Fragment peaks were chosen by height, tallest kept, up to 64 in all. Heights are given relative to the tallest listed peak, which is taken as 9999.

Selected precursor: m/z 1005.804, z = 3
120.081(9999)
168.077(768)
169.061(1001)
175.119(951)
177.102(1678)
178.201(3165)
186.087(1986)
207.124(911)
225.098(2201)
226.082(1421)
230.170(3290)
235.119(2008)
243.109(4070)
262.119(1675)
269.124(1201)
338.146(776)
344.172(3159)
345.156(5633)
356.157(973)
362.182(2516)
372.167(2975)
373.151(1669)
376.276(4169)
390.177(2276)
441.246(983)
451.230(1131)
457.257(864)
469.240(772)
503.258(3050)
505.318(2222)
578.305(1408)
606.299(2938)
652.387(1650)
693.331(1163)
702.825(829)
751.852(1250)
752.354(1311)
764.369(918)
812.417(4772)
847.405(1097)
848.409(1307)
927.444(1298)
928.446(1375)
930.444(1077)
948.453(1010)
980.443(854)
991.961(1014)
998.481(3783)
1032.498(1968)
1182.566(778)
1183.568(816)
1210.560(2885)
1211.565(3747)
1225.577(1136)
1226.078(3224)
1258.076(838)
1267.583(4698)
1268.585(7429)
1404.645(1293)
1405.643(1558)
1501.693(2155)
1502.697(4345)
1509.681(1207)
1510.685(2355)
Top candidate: QGGFLPGGGSLHSAM(+15.99)TPHGPDADC(+57.02)FEK(+229.16) (low) / QGGFLP(+15.99)GGGSLHSAMTPHGPDADC(+57.02)FEK(+229.16) (low)
The site of the modification is ambiguous.
Protein: Homogentisate 1,2-dioxygenase (Hgd, O09173); Protein's organism: Mus musculus
Annotation, assuming the first: [(376.276, "y1"), (505.318, "y2"), (652.387, "y3"), (812.417, "y4"), (927.444, "y5"), (998.481, "y6"), (1210.560, "y8"), (1267.583, "y9"), (1404.645, "y10"), (702.825, "y10^2+"), (1501.693, "y11"), (186.087, "b2"), (243.109, "b3"), (390.177, "b4"), (503.258, "b5"), (168.077, "b2-H2O"), (169.061, "b2-NH3"), (225.098, "b3-H2O"), (226.082, "b3-NH3"), (372.167, "b4-H2O"), (373.151, "b4-NH3"), (362.182, "a4"), (207.124, "int. PH-CO"), (235.119, "int. PH"), (262.119, "int. GGF"), (269.124, "int. PGGG"), (356.157, "int. PGGGS"), (469.240, "int. PGGGSL"), (120.081, "imm. F"), (230.170, "whole tag"), (928.446, "y5 isotope"), (1211.565, "y8 isotope"), (1405.643, "y10 isotope")]

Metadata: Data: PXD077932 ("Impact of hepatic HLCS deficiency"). Sample from Mus musculus. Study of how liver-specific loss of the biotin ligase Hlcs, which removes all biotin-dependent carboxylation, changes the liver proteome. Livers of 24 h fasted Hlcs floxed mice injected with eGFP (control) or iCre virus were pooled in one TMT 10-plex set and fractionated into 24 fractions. Conditions of this sample: run type: fraction series; material: liver; genotype: Hlcs floxed; time: 24 h fasted; tmt mix: eGFP-injected control and iCre-injected Hlcs liver knockout; fraction: 18. The protease used was trypsin. How were the spectra acquired? On Orbitrap Fusion Lumos, using HCD.